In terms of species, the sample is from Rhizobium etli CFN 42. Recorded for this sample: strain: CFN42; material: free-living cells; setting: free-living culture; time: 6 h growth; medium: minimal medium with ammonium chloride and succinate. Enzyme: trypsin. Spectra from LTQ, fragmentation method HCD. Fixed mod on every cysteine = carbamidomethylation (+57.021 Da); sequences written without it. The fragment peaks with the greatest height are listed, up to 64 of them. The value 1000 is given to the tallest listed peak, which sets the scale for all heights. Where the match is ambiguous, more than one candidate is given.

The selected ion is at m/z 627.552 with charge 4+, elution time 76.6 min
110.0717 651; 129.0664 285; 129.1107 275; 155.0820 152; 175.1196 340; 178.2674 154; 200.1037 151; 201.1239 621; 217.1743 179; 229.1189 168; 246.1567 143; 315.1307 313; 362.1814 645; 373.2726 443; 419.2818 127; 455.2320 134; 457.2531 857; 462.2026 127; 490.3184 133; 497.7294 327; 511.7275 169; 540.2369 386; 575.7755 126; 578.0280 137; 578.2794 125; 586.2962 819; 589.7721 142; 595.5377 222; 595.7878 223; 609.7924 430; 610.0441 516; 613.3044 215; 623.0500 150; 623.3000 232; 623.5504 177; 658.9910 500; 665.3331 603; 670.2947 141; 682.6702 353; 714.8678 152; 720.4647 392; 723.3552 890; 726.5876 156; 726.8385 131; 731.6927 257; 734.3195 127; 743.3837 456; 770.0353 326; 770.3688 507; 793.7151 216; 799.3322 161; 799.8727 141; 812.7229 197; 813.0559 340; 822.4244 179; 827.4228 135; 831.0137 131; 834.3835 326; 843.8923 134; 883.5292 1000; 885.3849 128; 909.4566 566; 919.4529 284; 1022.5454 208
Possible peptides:
1) AGADFAHGTGHGVGSYLSVHEGPQR 0.99
Formula: C108H159N35O35
Calculated mass: 2506.1738 Da
Intensity explained: 76%
Protein's organism: Rhizobium etli
Order taken from the database: G8-G10, G14-Y16, G22-Q24
Fragment assignments:
- y_6, 723.3552
- y_4, 457.2531
- y_5, 586.2962
- H immonium, 110.0717
- y_6 2+, 362.1814
- int(LS), 201.1239
- y_12 2+, 665.3331
- y_8, 909.4566
- y_24 4+ isotope, 610.0441
- y_22 3+ isotope, 770.3688
- y_19 3+, 658.9910
- y_14 2+, 743.3837
- y_24 4+, 609.7924
- b_12 2+, 540.2369
- y_20 3+, 682.6702
- y_24 3+ isotope, 813.0559
- y_1, 175.1196
- y_22 3+, 770.0353
- b_18-H2O 2+, 834.3835
- b_4, 315.1307
- b_2, 129.0664
- y_18 2+, 919.4529
- y_21 3+, 731.6927
- prec-NH3 4+, 623.3000
- y_23 4+ isotope, 595.7878
- y_23 4+, 595.5377
- y_23 3+, 793.7151
- y_18 3+, 613.3044
- y_9, 1022.5454
- y_24 3+, 812.7229
- y_7, 822.4244
- prec-NH3 4+ isotope, 623.5504
- b_11 2+, 511.7275
- y_13 2+, 714.8678
- int(GP), 155.0820
- b_3, 200.1037
- prec-H2O 4+, 623.0500
- b_13 2+, 589.7721
- b_17 2+, 799.8727
- b_7, 670.2947
- y_8 2+, 455.2320
- b_10, 885.3849
- b_16-H2O 2+, 734.3195
- b_5, 462.2026